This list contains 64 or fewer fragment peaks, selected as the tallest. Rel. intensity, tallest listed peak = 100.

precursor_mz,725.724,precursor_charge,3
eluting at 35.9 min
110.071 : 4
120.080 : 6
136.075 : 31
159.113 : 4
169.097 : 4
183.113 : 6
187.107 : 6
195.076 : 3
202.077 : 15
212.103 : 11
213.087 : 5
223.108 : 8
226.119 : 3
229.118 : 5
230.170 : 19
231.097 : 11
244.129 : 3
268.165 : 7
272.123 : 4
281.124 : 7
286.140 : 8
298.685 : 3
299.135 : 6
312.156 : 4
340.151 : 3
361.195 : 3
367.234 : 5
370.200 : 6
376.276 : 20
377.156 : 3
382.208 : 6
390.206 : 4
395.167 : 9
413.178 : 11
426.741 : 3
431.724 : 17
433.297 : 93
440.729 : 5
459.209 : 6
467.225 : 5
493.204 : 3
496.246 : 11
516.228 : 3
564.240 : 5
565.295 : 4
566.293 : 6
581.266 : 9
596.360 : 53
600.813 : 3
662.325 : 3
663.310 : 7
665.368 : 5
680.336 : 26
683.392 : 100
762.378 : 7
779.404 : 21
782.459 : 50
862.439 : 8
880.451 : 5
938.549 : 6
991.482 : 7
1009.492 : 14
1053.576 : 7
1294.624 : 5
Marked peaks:
- 136.075: Y immonium
- 159.113: int VS-CO
- 169.097: int PA
- 187.107: int VS
- 195.076: b2-NH3
- 212.103: b2
- 213.087: int TE-H2O
- 229.118: int ID
- 230.170: whole tag
- 231.097: int TE
- 268.165: int PAV
- 272.123: int DGV
- 281.124: b3-H2O
- 286.140: int IDG
- 298.685: y3++
- 299.135: b3
- 367.234: int PAVV
- 376.276: y1
- 382.208: int NPAV
- 395.167: b4-H2O
- 413.178: b4
- 433.297: y2
- 459.209: int TEID
- 467.225: int PSNPA
- 493.204: b5-NH3
- 564.240: b6-NH3
- 566.293: int PSNPAV
- 581.266: b6
- 596.360: y3
- 662.325: b7-H2O
- 663.310: b7-NH3
- 680.336: b7
- 683.392: y4
- 762.378: b8-NH3
- 779.404: b8
- 782.459: y5
- 862.439: b9-H2O
- 880.451: b9
- 938.549: y7
- 991.482: b10-H2O
- 1009.492: b10
- 1053.576: y8
- 1294.624: b13
Putative IDs:
  NPSNPAVVTEIDGVVSYGK[TMT6plex] | secure, 99%
Elemental formula: C93[13C]4H156N23[15N]O32
Calculated monoisotopic mass: 2174.1422 Da
Share of listed intensity explained: 84%
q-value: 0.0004
Precursor neutral mass: 2174.150 Da
Order not shown by the fragments: N1-P2, P5-A6

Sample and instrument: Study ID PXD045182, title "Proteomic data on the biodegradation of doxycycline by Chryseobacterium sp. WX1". organism=Chryseobacterium sp. P567. Conditions of this sample: strain: WX1; material: cells; time: 24 h; medium: doxycycline degradation medium. Enzyme used for proteolysis: trypsin. Run on Orbitrap Exploris 480, fragmented with HCD.